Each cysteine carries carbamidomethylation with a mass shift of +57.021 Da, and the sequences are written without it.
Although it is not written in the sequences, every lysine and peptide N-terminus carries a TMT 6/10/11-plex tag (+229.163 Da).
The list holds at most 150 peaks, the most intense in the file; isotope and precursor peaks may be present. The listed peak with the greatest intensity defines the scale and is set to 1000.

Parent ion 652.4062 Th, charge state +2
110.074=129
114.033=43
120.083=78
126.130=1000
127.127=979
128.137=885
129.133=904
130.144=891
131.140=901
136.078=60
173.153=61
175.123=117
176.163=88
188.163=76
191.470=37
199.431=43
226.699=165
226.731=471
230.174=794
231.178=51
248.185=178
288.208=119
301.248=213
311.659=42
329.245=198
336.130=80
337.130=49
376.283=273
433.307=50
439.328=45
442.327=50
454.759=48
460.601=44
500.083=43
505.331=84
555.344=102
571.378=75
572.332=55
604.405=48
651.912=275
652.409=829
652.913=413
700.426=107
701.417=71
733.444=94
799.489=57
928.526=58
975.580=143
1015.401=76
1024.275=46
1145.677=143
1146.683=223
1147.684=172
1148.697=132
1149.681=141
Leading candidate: VLEEVEK
Match confidence: 0.99
Monoisotopic mass: 1302.7801 Da; Mass error: +13.6 ppm; Backbone bonds with an ion: 6 of 6; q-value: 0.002; Observed mass: 1302.798 Da; Residues whose order the peaks leave open: none
Assignments:
m/z 126.130: tag reporter
m/z 127.127: tag reporter
m/z 129.133: tag reporter
m/z 131.140: tag reporter
m/z 130.144: tag reporter
m/z 128.137: tag reporter
m/z 652.409: precursor²⁺
m/z 230.174: whole tag
m/z 652.913: precursor²⁺+i
m/z 376.283: y(1)
m/z 301.248: a(1)
m/z 329.245: b(1)
m/z 975.580: y(6)
m/z 700.426: b(4)
m/z 733.444: y(4)
m/z 505.331: y(2)
m/z 571.378: b(3)
m/z 928.526: b(6)
m/z 799.489: b(5)
m/z 231.178: whole tag+i
m/z 442.327: b(2)
m/z 604.405: y(3)

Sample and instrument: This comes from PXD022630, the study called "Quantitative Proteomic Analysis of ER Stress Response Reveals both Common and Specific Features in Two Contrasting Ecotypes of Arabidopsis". Origin (species): Arabidopsis thaliana. The sample: material: whole seedlings. Proteins were proteolysed with trypsin. Instrument: Q Exactive, HCD.